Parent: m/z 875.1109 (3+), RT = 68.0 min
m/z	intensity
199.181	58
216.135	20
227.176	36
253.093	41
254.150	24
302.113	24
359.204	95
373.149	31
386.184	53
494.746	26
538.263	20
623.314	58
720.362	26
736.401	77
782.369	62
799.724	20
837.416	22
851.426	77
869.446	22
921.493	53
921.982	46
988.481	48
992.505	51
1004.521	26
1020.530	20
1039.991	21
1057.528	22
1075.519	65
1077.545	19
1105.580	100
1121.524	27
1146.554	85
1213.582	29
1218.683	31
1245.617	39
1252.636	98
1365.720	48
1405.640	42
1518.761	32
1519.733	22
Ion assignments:
623.314  y5
736.401  y6 +I
851.426  y7 +D
988.481  y8 +H
494.746  y8^2+
1075.519  y9 +S
538.263  y9^2+
1146.554  y10 +A
1245.617  y11 +V
1405.640  y12 +C(+57.02)
921.493  y16^2+
799.724  y21^3+
837.416  y22^3+ +L
227.176  b2 +LL
782.369  b7
992.505  b9 +PL
1105.580  b10 +I
1218.683  b11 +L
1020.530  b19-H2O^2+
199.181  a2
869.446  prec-NH3^3+
253.093  internal HD
Hits:
#1 LLESSHDPLILC(+57.02)VASHDIGEYVR (confidence 0.99)
Modified residues: carbamidomethylation on C12; Calculated mass: 2622.3112 Da; Error: -0.1 ppm; Neutral mass: 2622.311 Da
Likely co-fragmented peptide: WAQIFTQGVVFDPSR [z=2] - y3 359.204, b3 386.184, y9 1004.521, y11 1252.636, y12 1365.720

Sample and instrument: Cleavage enzyme: trypsin. Fragmented using HCD.